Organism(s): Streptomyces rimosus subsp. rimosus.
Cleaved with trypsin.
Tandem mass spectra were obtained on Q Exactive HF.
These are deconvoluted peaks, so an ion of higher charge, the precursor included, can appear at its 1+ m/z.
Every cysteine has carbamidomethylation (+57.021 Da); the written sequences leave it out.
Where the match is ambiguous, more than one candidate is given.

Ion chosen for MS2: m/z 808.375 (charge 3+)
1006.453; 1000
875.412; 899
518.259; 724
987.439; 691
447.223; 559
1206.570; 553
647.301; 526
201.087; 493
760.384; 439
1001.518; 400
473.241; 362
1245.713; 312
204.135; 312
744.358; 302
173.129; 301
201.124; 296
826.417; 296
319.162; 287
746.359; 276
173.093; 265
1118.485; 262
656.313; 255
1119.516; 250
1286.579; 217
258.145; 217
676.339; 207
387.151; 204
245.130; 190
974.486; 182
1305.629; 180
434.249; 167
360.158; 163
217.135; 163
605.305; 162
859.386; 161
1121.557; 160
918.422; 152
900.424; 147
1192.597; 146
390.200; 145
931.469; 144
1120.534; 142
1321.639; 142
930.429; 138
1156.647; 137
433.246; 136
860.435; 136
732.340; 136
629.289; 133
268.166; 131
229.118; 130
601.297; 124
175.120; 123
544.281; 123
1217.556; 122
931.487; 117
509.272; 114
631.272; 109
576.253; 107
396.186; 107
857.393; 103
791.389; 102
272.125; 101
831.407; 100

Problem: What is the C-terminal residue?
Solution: That is lysine (K).

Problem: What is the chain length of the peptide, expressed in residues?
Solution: It contains 24 residues.

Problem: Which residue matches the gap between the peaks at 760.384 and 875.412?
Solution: The spacing comes out at 115.028. That corresponds to aspartate (D), residue mass 115.027.

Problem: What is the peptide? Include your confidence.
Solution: AEADPFLDAGMVSLMDLEAGADGK
How sure: 99%

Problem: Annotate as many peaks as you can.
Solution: a2 173.093, internal-SL-CO 173.129, b2 201.087, internal-SL 201.124, y2 204.135, internal-PF-CO 217.135, internal-LD 229.118, internal-PF 245.130, b3 272.125, y3 319.162, internal-DPF 360.158, b4 387.151, y4 390.200, y5 447.223, internal-DPFL 473.241, y6 518.259, internal-PFLDA 544.281, internal-PFLDAG 601.297, y7-H2O 629.289, b6 631.272, y7 647.301, b7 744.358, y8 760.384, b8 859.386, y9 875.412, b9 930.429, b10 987.439, y10 1006.453, b11 1118.485, y12 1206.570, b12 1217.556, b13-H2O 1286.579, y13 1305.629

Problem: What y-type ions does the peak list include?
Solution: y2, y3, y4, y5, y6, y7, y8, y9, y10, y12 and y13.

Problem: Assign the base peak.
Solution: m/z 1006.453 is labelled y10, which refers to the last 10 residues (MDLEAGADGK), charge 1+.

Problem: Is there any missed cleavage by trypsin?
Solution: None present.